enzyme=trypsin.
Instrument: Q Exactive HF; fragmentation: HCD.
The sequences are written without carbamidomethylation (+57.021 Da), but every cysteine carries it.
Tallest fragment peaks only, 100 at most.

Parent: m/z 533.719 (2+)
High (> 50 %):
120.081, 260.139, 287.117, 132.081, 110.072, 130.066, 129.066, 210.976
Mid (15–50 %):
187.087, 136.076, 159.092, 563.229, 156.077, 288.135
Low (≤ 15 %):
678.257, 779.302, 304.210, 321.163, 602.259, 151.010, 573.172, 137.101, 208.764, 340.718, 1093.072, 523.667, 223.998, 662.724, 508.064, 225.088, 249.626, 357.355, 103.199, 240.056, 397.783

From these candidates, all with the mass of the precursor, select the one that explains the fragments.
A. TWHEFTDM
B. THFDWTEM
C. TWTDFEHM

The answer is C, TWTDFEHM. Matches among the b and y ions: 2 for A, 0 for B and 5 for C.

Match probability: 98%
Fragment annotation:
ion	m/z
H immonium	110.072
F immonium	120.081
W immonium	159.092
a2	260.139
y2	287.117
b2	288.135
y4	563.229
y5	678.257
y6	779.302